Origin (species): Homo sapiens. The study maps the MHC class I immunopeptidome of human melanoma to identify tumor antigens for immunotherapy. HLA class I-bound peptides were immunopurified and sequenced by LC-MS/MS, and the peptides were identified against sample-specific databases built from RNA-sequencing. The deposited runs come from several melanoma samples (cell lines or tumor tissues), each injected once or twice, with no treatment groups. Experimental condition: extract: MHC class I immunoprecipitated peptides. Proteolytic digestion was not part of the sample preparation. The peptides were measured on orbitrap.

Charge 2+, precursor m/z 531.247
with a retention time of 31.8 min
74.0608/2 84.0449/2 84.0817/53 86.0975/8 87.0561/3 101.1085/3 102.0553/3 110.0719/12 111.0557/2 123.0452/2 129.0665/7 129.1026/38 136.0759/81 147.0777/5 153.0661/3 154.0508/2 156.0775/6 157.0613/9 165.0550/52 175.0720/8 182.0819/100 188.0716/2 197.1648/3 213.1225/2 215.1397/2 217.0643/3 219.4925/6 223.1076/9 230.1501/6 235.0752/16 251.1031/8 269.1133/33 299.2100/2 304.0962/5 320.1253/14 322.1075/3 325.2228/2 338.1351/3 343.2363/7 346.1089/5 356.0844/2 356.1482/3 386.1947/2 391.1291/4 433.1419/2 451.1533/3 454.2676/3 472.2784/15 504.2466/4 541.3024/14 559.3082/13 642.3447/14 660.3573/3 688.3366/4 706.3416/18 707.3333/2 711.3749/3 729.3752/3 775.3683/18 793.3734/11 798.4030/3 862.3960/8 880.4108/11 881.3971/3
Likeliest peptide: KTLESM[Oxidation]SSY
P(correct): 0.99
Chemical formula: C44H72N10O18S
Matched intensity: 72%
Measured neutral mass: 1060.479 Da
Annotation:
* 74.0608 = imm T
* 84.0449 = imm E-H2O
* 84.0817 = imm K-NH3
* 86.0975 = imm L/I
* 101.1085 = a1
* 102.0553 = imm E
* 136.0759 = imm Y
* 147.0777 = internal SS-CO
* 157.0613 = internal SS-H2O
* 175.0720 = internal SS
* 182.0819 = y1
* 213.1225 = b2-NH3
* 215.1397 = internal TL
* 217.0643 = internal SM[Oxidation]-H2O
* 230.1501 = b2
* 235.0752 = internal SM[Oxidation]
* 251.1031 = y2-H2O
* 269.1133 = y2
* 304.0962 = internal SM[Oxidation]S-H2O
* 322.1075 = internal SM[Oxidation]S
* 325.2228 = b3-H2O
* 338.1351 = y3-H2O
* 343.2363 = b3
* 356.1482 = y3
* 451.1533 = internal ESM[Oxidation]S
* 454.2676 = b4-H2O
* 472.2784 = b4
* 541.3024 = b5-H2O
* 559.3082 = b5
* 642.3447 = b6-CH4SO
* 688.3366 = b6-H2O
* 706.3416 = b6
* 729.3752 = b7-CH4SO
* 775.3683 = b7-H2O
* 793.3734 = b7
* 862.3960 = b8-H2O
* 880.4108 = b8